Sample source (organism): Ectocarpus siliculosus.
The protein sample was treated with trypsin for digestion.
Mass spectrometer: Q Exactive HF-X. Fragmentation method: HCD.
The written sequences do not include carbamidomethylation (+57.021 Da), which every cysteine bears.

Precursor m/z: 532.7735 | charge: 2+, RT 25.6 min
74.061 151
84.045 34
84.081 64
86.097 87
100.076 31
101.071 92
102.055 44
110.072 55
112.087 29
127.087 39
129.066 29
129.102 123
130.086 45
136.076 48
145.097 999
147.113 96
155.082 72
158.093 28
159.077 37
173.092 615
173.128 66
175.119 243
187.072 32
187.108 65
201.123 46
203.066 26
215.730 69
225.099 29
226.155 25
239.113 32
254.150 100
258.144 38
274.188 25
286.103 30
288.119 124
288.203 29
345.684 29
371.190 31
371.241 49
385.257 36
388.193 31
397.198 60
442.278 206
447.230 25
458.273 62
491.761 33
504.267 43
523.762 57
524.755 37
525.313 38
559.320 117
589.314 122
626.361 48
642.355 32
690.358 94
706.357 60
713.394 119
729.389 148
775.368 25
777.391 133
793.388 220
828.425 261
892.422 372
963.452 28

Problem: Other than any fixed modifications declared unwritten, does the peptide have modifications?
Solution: Yes, this peptide has oxidation on M5.

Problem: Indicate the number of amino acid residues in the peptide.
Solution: Peptide length = 10 residues.

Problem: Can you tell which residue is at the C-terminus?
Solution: Arginine [R].

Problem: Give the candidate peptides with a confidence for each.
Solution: ATVSM[Oxidation]TSPVR (high)

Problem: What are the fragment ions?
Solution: 74.061: immonium T; 112.087: immonium R-NH3; 145.097: a2; 155.082: b2-H2O; 158.093: y1-NH3; 173.092: b2; 173.128: TV-CO internal; 175.119: y1; 187.108: VS internal; 201.123: TV internal; 254.150: b3-H2O; 274.188: y2; 371.241: y3; 388.193: y7-H2O++; 397.198: y7++; 458.273: y4; 559.320: y5; 642.355: y6-CH4SO; 706.357: y6; 729.389: y7-CH4SO; 793.388: y7